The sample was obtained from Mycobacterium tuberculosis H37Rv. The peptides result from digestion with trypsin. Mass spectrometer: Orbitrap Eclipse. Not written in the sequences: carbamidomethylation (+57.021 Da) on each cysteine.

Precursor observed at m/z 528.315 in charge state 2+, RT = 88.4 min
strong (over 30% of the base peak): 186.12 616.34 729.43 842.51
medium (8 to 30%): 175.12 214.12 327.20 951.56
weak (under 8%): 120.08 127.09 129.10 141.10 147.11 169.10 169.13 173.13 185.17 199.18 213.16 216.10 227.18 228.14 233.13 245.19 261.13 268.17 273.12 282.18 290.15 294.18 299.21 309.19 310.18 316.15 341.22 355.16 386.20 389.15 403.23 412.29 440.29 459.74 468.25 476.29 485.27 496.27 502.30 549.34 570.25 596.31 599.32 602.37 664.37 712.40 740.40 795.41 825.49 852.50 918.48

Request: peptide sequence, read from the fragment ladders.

Precursor neutral mass is 1054.615 Da (m/z 528.315, charge state 2+).

y ladder from the C-terminus, baseline water + proton = 19.018:
y1 175.12: +156.10 = R
y2 290.15: +115.03 = D
y3 403.23: +113.08 = L/I
y4 502.30: +99.07 = V
y5 616.34: +114.04 = N
y6 729.43: +113.09 = L/I
y7 842.51: +113.08 = L/I
From: last y ion; to: whole peptide (MH+); difference: 213.11 = a gap that could be G + R, or N + V

The b series goes from the N-terminus, and its starting value is a proton (1.007):
b2 214.12: +213.11 = a gap that could be G + R, or N + V
b3 327.20: +113.08 = L/I
b4 440.29: +113.09 = L/I

Result: [gap 213.11]LLNVLDR, incomplete where a mass is shown. L = Leu or Ile.

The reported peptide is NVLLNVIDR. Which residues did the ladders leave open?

NV weighs 213.111, for the gap of 213.11.
Peptide mass: 1054.613 Da (calculated).

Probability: 0.99
Peak annotations:
175.12	y1
185.17	int(VL-CO)
186.12	a2
199.18	int(LL-CO)
213.16	int(VL)
214.12	b2
227.18	int(LL)
228.14	int(LN)
273.12	y2-NH3
290.15	y2
299.21	a3
309.19	b3-H2O
310.18	b3-NH3
327.20	b3
341.22	int(LLN)
386.20	y3-NH3
403.23	y3
412.29	a4
440.29	b4
485.27	y4-NH3
502.30	y4
599.32	y5-NH3
616.34	y5
712.40	y6-NH3
729.43	y6
825.49	y7-NH3
842.51	y7